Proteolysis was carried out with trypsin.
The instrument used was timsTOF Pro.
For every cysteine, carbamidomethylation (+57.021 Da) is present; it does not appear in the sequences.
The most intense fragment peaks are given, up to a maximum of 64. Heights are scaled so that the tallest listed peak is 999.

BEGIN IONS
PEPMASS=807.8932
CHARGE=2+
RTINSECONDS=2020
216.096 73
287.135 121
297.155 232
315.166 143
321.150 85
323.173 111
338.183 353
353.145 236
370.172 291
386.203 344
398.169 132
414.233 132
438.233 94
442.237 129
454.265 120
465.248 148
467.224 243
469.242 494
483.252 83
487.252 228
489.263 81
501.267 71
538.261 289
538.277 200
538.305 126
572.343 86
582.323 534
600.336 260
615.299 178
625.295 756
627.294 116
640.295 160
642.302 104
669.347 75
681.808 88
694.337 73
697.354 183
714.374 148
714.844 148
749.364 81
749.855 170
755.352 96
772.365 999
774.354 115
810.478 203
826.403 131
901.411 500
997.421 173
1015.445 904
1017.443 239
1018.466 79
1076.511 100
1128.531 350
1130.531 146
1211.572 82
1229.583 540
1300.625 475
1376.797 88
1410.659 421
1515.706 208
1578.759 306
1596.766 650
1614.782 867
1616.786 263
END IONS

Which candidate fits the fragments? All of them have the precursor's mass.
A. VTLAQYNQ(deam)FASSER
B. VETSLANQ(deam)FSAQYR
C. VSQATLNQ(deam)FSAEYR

The answer is C.

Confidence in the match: 99%
Ions assigned: 338.18 (y2 +YR), 467.22 (y3 +E), 538.26 (y4 +A), 625.30 (y5 +S), 772.37 (y6 +F), 901.41 (y7 +Q(deam)), 1015.45 (y8 +N), 1128.53 (y9 +L), 1229.58 (y10 +T), 615.30 (y10²⁺), 1300.63 (y11 +A), 714.84 (y12²⁺ +Q), 1515.71 (y13 +S), 315.17 (b3 +VSQ), 386.20 (b4 +A), 487.25 (b5 +T), 600.34 (b6 +L), 714.37 (b7 +N), 1211.57 (y10-H2O), 642.30 (y11-NH3²⁺), 1410.66 (y12-H2O), 749.86 (y13-NH3²⁺), 297.16 (b3-H2O), 469.24 (b5-H2O), 582.32 (b6-H2O), 697.35 (b7-NH3), 826.40 (b8-NH3), 572.34 (a6), 1614.78 (parent), 216.10 (internal SQ), 287.14 (internal SQA), 414.23 (internal QATL)